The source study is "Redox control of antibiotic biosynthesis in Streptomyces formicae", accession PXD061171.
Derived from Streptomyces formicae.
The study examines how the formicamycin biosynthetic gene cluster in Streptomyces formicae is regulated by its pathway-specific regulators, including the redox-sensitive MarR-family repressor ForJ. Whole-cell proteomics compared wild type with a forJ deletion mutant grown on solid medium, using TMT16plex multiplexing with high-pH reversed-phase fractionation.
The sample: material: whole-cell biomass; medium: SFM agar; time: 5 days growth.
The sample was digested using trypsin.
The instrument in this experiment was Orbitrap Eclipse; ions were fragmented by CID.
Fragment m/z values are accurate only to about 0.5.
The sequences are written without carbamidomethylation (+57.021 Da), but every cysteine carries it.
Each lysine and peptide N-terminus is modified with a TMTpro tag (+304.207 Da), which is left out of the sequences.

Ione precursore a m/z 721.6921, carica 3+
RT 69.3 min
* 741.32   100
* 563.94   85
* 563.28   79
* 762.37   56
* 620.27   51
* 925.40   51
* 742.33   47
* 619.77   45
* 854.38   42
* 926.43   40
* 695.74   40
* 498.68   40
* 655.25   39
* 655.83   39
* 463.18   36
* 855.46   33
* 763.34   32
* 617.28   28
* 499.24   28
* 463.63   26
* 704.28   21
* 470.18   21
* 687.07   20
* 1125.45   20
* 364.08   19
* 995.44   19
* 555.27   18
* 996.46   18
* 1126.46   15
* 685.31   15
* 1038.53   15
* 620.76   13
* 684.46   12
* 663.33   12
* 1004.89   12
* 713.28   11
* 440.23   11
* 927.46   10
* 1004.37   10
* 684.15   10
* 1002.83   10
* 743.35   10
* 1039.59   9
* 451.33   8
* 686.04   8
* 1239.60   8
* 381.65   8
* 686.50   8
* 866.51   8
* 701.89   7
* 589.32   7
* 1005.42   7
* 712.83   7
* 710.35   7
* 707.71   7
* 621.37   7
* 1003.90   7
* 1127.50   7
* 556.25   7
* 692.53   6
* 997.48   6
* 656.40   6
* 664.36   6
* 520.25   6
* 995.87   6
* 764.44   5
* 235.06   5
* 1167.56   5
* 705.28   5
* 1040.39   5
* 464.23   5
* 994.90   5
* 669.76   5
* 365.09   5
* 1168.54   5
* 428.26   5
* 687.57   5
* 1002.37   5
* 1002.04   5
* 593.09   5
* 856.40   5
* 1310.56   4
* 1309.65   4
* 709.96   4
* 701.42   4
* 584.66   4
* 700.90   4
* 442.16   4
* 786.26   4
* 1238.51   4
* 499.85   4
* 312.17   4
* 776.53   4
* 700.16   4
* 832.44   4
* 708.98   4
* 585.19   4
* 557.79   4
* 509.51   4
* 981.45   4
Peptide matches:
1. GDDAVYAELALGEDQHR [very high]
Modified residues: only the fixed ones | Calculated mass: 2162.0565 Da | Error: -0.9 ppm | Backbone bonds with an ion: 13 of 16 | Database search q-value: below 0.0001 | Protein match: Malonyl CoA-acyl carrier protein transacylase (KY5_7338, A0A291QLG2) | Species: Streptomyces formicae | Neutral mass: 2162.054 Da
Marked peaks: {"y6": 741.32, "b8 2+": 563.28, "b5": 762.37, "y8 or b6": 925.40, "y6 M+1": 742.33, "y11 2+ or b9 2+": 619.77, "y7": 854.38, "b7 2+": 498.68, "b10 2+": 655.25, "y8 2+": 463.18, "b5 M+1": 763.34, "b8": 1125.45, "b16 2+": 995.44, "y4": 555.27, "b8 M+1": 1126.46, "y9": 1038.53, "b4": 663.33, "y3": 440.23, "y5": 684.15, "y9 M+1": 1039.59, "b5 2+": 381.65, "y4 M+1": 556.25, "b4 M+1": 664.36, "y10": 1167.56, "y10 M+1": 1168.54, "b10 M+1": 1310.56, "b10": 1309.65, "y12 2+": 701.42, "y14 2+": 786.26, "y2": 312.17}